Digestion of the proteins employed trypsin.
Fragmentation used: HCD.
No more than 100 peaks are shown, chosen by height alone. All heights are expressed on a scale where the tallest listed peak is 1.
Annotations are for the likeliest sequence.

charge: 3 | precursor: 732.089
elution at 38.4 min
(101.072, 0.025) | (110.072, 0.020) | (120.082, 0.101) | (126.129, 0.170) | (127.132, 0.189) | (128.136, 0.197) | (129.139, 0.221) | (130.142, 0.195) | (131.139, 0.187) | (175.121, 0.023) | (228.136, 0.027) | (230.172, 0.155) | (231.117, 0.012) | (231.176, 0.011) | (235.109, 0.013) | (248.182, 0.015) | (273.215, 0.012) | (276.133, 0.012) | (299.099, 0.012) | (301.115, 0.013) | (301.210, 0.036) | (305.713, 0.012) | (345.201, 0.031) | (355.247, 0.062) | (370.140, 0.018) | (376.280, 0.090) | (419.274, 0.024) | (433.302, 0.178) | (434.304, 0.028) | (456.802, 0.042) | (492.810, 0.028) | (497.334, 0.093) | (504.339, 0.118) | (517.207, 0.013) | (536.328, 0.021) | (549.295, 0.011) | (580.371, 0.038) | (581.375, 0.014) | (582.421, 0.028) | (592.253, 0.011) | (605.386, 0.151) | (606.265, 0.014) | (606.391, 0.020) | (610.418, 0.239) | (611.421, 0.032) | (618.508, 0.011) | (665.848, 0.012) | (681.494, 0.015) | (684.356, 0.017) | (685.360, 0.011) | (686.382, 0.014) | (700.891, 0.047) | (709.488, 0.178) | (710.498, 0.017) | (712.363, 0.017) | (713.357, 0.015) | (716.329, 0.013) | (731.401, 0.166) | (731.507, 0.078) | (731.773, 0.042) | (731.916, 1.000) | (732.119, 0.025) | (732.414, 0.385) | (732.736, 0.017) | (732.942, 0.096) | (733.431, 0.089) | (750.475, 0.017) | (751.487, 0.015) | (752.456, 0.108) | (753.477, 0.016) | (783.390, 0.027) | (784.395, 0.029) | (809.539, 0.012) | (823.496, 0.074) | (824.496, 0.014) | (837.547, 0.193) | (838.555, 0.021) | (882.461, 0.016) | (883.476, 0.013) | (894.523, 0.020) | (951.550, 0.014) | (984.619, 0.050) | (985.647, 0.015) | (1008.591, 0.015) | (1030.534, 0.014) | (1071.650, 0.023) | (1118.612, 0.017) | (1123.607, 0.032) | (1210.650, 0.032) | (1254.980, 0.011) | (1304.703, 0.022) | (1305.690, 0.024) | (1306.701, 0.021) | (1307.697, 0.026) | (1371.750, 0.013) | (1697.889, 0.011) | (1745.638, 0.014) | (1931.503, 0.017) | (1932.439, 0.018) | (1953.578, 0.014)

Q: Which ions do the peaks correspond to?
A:
y1+ +K(tmt): 376.280
y2+ +G: 433.302
y3+ +A: 504.339
y4+ +T: 605.386
y5+ +F: 752.456
y6+ +A: 823.496
y7+ +A: 894.523
y8+ +G: 951.550
y10+ +N(deam)G: 1123.607
y11+ +S: 1210.650
b1+ +(tmt)-A: 301.210
b3+ +PV: 497.334
b4+ +I: 610.418
b5+ +V: 709.488
b6+ +Q: 837.547
b7+ +F: 984.619
b8+ +S: 1071.650
b12+: 1371.750
a1+: 273.215
a4+: 582.421
a5+: 681.494
int. VQ: 228.136
int. FS: 235.109
int. N(deam)GGA: 301.115
imm Q: 101.072
imm F: 120.082
whole tag: 230.172
reporter: 126.129
reporter: 127.132
reporter: 128.136
reporter: 129.139
reporter: 130.142
reporter: 131.139
whole tag isotope: 231.176
y2+ isotope: 434.304
y4+ isotope: 606.391
b4+ isotope: 611.421
b5+ isotope: 710.498
y6+ isotope: 824.496
b6+ isotope: 838.555

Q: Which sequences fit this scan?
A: (tmt)-APVIVQFSN(deam)GGAAFTAGK(tmt) - 99%

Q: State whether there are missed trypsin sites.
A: Zero missed sites.

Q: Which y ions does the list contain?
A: y1, y2, y3, y4, y5, y6, y7, y8, y10 and y11.